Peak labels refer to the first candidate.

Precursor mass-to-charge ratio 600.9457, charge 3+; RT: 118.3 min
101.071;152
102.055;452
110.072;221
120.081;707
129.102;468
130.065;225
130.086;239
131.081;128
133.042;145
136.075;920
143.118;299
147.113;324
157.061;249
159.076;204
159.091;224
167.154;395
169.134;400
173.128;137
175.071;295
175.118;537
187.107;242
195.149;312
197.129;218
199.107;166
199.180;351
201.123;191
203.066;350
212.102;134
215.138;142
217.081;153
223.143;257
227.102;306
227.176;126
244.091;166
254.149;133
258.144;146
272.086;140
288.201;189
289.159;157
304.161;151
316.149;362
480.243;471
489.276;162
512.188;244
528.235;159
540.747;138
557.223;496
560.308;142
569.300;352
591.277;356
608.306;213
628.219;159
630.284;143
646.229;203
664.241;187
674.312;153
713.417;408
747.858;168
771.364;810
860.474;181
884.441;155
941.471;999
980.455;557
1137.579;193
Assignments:
- 101.071: imm. Q
- 102.055: imm. E
- 120.081: imm. F
- 129.102: y1-H2O
- 130.086: y1-NH3
- 136.075: imm. Y
- 147.113: y1
- 175.071: a2
- 203.066: b2
- 254.149: internal PVG
- 258.144: y2-H2O
- 272.086: b3-H2O
- 480.243: y4
- 569.300: y10++
- 591.277: y5-NH3
- 608.306: y5
- 646.229: b7-H2O
- 664.241: b7
- 747.858: y14-NH3++
- 771.364: y6
- 884.441: y7
- 941.471: y8
- 1137.579: y10
Likeliest peptide: SDSASSEPVGIYQGFEK (99%)
Molecular formula: C78H117N19O30
Calculated mass: 1799.8214 Da
Matched intensity: 46%
Bond coverage: 8 of 16
Protein: Protein kinase C delta type (PRKCD, Q05655)
Location: 302-318
Order taken from the database: S1-D2, S3-E7, P8-V9, G14-E16

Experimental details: Species of origin: Homo sapiens. Sample conditions: material: colorectal tissue, microdissected cells (FFPE); clinical group: cancer. Cleaved with trypsin. Peptides were fragmented with HCD.